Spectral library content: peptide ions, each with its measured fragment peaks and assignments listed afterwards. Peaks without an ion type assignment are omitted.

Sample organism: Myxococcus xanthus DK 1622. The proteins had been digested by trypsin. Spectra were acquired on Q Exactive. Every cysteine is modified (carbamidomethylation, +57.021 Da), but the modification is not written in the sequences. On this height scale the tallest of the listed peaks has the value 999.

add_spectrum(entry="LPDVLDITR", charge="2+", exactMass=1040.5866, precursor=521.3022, peakList=[(72.082,465,"immonium V"),(86.097,999,"immonium L/I"),(175.119,298,"y_1+"),(276.167,126,"y_2+"),(326.171,135,"b_3+"),(504.280,75,"y_4+"),(617.362,112,"y_5+"),(716.432,110,"y_6+")])
Probability correct: 0.98

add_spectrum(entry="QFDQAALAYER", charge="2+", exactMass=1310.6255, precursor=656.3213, peakList=[(101.072,477,"a_1+"),(102.055,151,"immonium E"),(120.081,505,"immonium F"),(136.076,206,"immonium Y"),(175.119,627,"y_1+"),(244.092,290,"int(DQ)"),(248.139,559,"a_2+"),(258.122,191,"b_2-H2O+"),(259.107,278,"b_2-NH3+"),(276.133,130,"b_2+"),(304.161,157,"y_2+"),(373.151,273,"b_3-H2O+"),(374.134,316,"b_3-NH3+"),(391.161,288,"b_3+"),(467.226,331,"y_3+"),(501.210,133,"b_4-H2O+"),(502.193,311,"b_4-NH3+"),(538.263,691,"y_4+"),(573.231,293,"b_5-NH3+"),(647.315,937,"precursor-H2O++"),(651.346,621,"y_5+"),(722.383,999,"y_6+"),(793.421,740,"y_7+"),(904.453,182,"y_8-NH3+"),(921.477,358,"y_8+"),(1036.508,712,"y_9+"),(1183.569,137,"y_10+")])
Probability correct: 0.99

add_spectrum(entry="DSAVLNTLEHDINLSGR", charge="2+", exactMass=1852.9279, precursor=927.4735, peakList=[(175.119,325,"y_1+"),(185.056,159,"b_2-H2O+"),(203.066,80,"b_2+"),(216.097,178,"int(NT)"),(256.093,830,"b_3-H2O+"),(274.103,999,"b_3+"),(319.172,208,"y_3+"),(345.177,205,"a_4+"),(373.172,727,"b_4+"),(486.255,185,"b_5+"),(546.299,251,"y_5+"),(659.381,359,"y_6+"),(684.844,170,"y_12++"),(701.346,77,"b_7+"),(741.384,410,"y_13++"),(774.411,334,"y_7+"),(790.916,170,"y_14++"),(911.468,602,"y_8+"),(918.958,320,"precursor-NH3++"),(1040.511,654,"y_9+"),(1153.593,452,"y_10+"),(1195.568,78,"b_11+"),(1254.648,401,"y_11+"),(1351.651,203,"y_12-NH3+"),(1368.686,732,"y_12+"),(1481.772,584,"y_13+")])
Probability correct: 0.99

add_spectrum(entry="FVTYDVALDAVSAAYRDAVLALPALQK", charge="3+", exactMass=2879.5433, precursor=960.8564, peakList=[(201.123,70,"int(VT)"),(219.149,951,"a_2+"),(237.123,234,"int(TY-CO)"),(247.144,592,"b_2+"),(257.161,78,"y_2-H2O+"),(258.145,126,"y_2-NH3+"),(265.119,106,"int(TY)"),(275.172,149,"y_2+"),(282.182,122,"int(ALP)"),(286.140,65,"int(DVA)"),(330.181,203,"b_3-H2O+"),(348.192,268,"b_3+"),(380.145,410,"int(TYD)"),(388.256,144,"y_3+"),(410.241,157,"int(PALQ)"),(479.214,125,"int(VTYD)"),(556.346,999,"y_5+"),(608.270,83,"b_5-H2O+"),(626.282,139,"b_5+"),(669.429,190,"y_6+"),(740.467,129,"y_7+"),(843.981,131,"y_16++"),(853.551,115,"y_8+"),(893.516,84,"y_17++"),(929.033,189,"y_18++"),(986.548,298,"y_19++"),(1043.091,286,"y_20++"),(1078.609,515,"y_21++"),(1128.142,208,"y_22++"),(1185.658,270,"y_23++"),(1267.198,146,"y_24++"),(1317.719,271,"y_25++"),(1686.947,64,"y_16+")])
Probability correct: 0.99

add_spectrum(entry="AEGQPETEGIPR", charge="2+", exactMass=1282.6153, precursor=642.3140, peakList=[(101.072,81,"immonium Q"),(102.056,58,"immonium E"),(173.092,299,"a_2+"),(175.119,164,"y_1+"),(186.087,104,"int(GQ)"),(201.087,603,"b_2+"),(227.104,45,"int(PE)"),(255.145,35,"y_2-NH3+"),(258.108,83,"b_3+"),(272.172,210,"y_2+"),(315.130,45,"int(EGQ)"),(358.173,39,"a_4+"),(386.166,93,"b_4+"),(442.279,96,"y_4+"),(449.735,186,"y_8++"),(504.756,33,"y_9-H2O++"),(571.318,25,"y_5+"),(672.367,157,"y_6+"),(801.418,25,"y_7+"),(898.462,999,"y_8+"),(1083.553,82,"y_10+")])
Probability correct: 0.99

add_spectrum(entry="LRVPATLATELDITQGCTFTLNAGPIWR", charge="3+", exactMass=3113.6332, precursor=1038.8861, peakList=[(230.113,90,"int(TQ)"),(361.197,400,"y_2+"),(369.260,149,"b_3+"),(400.219,63,"int(ITQG)"),(411.763,71,"b_8++"),(453.282,226,"b_9-H2O++"),(459.208,78,"int(TELD)"),(462.283,65,"b_9++"),(517.806,300,"b_10-H2O++"),(571.334,467,"y_4+"),(628.357,818,"y_5+"),(638.397,152,"b_6+"),(640.862,204,"b_12++"),(699.395,460,"y_6+"),(747.925,177,"b_14++"),(751.483,232,"b_7+"),(813.438,979,"y_7+"),(822.526,362,"b_8+"),(840.469,80,"b_16++"),(923.569,229,"b_9+"),(926.517,599,"y_8+"),(1027.572,707,"y_9+"),(1052.610,344,"b_10+"),(1165.696,251,"b_11+"),(1174.636,479,"y_10+"),(1275.690,380,"y_11+"),(1280.718,999,"b_12+"),(1393.803,533,"b_13+"),(1435.721,349,"y_12+"),(1476.826,82,"b_14-H2O+"),(1492.738,879,"y_13+"),(1603.749,149,"y_14-NH3+"),(1620.796,360,"y_14+"),(1622.893,234,"b_15+"),(1721.844,290,"y_15+")])
Probability correct: 0.99